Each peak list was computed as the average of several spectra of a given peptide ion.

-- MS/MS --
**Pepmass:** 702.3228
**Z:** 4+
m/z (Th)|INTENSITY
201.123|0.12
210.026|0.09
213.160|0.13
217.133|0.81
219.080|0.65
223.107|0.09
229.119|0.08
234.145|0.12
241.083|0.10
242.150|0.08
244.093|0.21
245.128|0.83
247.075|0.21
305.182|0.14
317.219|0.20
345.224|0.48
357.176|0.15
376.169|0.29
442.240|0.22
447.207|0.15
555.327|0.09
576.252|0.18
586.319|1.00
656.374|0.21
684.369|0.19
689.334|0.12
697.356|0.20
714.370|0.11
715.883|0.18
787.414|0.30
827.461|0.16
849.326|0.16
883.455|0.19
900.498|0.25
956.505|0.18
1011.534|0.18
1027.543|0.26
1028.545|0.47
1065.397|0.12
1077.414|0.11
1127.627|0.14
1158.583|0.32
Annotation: a2 = 219.080; y2 = 234.145; b2 = 247.075; y3 = 305.182; int. LDQ = 357.176; y4 = 442.240; y5 = 555.327; y6 = 656.374; y7 = 787.414; b7 = 849.326; y8 = 900.498; y9-NH3 = 1011.534; b9 = 1065.397; y10 = 1127.627
Interpretation: DMMERGESEEELDQVQLMTLHASK (prob. 99%)
Modified residues: none | Monoisotopic mass: 2805.2619 Da | Share of listed intensity explained: 29%

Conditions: The sample analysed here came from Escherichia coli. Peptide fragmentation: HCD.